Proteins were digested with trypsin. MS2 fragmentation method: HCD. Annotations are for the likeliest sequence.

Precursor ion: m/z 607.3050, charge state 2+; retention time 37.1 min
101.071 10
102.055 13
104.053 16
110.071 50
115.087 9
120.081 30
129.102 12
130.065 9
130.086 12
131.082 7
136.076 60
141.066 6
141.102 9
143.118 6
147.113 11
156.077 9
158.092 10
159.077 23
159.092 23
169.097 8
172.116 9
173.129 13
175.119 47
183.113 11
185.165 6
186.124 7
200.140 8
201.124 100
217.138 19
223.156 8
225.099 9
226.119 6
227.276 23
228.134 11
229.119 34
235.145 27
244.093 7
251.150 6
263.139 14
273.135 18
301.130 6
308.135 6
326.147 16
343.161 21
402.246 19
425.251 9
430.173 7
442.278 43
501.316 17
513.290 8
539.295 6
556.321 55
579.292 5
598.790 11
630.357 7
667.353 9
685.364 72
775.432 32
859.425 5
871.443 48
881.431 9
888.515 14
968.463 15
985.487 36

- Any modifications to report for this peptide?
  None to report.

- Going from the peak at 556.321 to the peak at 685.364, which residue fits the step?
  The gap is 129.043, which matches glutamate (E), residue mass 129.043.

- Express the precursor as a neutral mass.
  First m/z − 1.00728, then × 2: 1212.595 Da.

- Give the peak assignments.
  175.119,y_1
442.278,y_4
556.321,y_5
685.364,y_6
871.443,y_7
985.487,y_8
229.119,b_2
343.161,b_3
158.092,y_1-NH3
425.251,y_4-NH3
539.295,y_5-NH3
667.353,y_6-H2O
968.463,y_8-NH3
201.124,a_2
598.790,prec-NH3++
141.102,PA-CO internal
169.097,PA internal
200.140,LN-CO internal
228.134,LN internal
244.093,EN internal
273.135,NW-CO internal
301.130,NW internal
430.173,NWE internal
102.055,immonium E
159.092,immonium W

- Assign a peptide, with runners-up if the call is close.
  DLNWENPAVR (0.99)

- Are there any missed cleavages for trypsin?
  Count: 0.

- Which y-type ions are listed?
  y1, y4, y5, y6, y7 and y8.